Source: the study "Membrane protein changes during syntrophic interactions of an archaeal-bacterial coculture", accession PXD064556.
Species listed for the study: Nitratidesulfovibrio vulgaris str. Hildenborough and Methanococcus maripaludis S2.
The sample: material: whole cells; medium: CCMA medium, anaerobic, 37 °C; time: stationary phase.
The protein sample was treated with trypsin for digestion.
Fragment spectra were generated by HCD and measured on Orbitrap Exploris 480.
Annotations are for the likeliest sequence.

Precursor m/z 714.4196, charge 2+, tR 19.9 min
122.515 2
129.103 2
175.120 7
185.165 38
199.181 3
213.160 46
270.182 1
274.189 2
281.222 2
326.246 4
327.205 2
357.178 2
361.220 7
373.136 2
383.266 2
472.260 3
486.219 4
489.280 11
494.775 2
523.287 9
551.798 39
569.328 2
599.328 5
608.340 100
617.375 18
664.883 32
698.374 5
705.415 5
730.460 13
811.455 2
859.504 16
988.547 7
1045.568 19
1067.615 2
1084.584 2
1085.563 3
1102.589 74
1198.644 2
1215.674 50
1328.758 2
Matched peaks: 175.120 y1; 185.165 a2; 213.160 b2; 274.189 y2; 326.246 b3; 357.178 int. LGGE; 361.220 y3; 373.136 int. GGEE; 383.266 b4; 489.280 y4; 494.775 y8^2+; 523.287 y9^2+; 551.798 y10^2+; 569.328 b6; 608.340 y11^2+; 617.375 y5; 664.883 y12^2+; 698.374 b7; 705.415 precursor-18^2+; 730.460 y6; 811.455 b8; 859.504 y7; 988.547 y8; 1045.568 y9; 1067.615 b10; 1084.584 y10-18; 1085.563 y10-17; 1102.589 y10; 1198.644 y11-17; 1215.674 y11; 1328.758 y12
First choice: VLLGGEEIKQSVR
Match confidence: firm
PTMs: none; Molecular formula: C62H110N18O20; Mass error: +7.2 ppm; Explained intensity: 96%; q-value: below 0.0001; Measured neutral mass: 1426.825 Da